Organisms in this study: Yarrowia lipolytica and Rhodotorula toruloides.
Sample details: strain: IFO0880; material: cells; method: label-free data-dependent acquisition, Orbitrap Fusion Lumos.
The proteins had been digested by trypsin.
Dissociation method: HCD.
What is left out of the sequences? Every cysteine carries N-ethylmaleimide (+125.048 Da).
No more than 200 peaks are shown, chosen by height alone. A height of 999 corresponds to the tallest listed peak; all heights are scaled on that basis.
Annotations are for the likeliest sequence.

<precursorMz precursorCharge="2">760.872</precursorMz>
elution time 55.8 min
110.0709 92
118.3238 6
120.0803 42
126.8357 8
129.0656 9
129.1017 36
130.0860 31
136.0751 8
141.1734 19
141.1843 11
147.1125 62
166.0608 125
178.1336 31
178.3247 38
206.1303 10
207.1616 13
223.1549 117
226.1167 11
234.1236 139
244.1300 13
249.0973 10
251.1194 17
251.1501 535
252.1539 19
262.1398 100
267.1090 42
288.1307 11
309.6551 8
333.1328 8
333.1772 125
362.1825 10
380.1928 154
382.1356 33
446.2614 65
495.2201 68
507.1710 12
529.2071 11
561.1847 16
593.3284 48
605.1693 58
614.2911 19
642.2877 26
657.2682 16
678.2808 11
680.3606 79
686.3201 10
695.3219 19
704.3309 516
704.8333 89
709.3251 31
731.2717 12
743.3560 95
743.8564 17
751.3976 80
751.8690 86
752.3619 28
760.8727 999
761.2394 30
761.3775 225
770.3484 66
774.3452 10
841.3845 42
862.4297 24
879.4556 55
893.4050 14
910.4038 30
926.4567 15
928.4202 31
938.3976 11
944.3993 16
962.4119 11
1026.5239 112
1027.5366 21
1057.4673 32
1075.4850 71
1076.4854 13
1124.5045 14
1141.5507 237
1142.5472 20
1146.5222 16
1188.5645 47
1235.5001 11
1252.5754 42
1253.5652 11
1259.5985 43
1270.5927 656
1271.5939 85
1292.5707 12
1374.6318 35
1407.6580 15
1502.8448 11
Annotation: 110.0709 is immonium H, 120.0803 is immonium F, 129.1017 is y1-H2O+, 130.0860 is y1-NH3+, 147.1125 is y1+, 223.1549 is a2+, 244.1300 is y2-H2O+, 249.0973 is HE-H2O internal, 251.1501 is b2+, 252.1539 is b2+ 13C, 262.1398 is y2+, 267.1090 is HE internal, 333.1772 is y3+, 362.1825 is b3-H2O+, 380.1928 is b3+, 382.1356 is HED internal, 446.2614 is y4+, 495.2201 is b4+, 529.2071 is HEDF internal, 593.3284 is y5+, 614.2911 is a5+, 642.2877 is b5+, 680.3606 is y6+, 695.3219 is y12-H2O++, 704.3309 is y12++, 704.8333 is y12++ 13C, 751.3976 is y7+, 751.8690 is p-H2O++, 760.8727 is p++, 761.3775 is p++ 13C, 770.3484 is b6+, 841.3845 is b7+, 862.4297 is y8-NH3+, 879.4556 is y8+, 910.4038 is b8-H2O+, 928.4202 is b8+, 1026.5239 is y9+, 1057.4673 is b9-H2O+, 1075.4850 is b9+, 1076.4854 is b9+ 13C, 1141.5507 is y10+, 1142.5472 is y10+ 13C, 1188.5645 is b10+, 1252.5754 is y11-H2O+, 1259.5985 is b11+, 1270.5927 is y11+, 1271.5939 is y11+ 13C, 1374.6318 is b12+, 1407.6580 is y12+
Proposed peptides:
1. LHEDFQASFLADK | 0.99
Matched intensity: 85% | Cleavages seen: 12 of 12 | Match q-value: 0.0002 | Observed mass: 1519.729 Da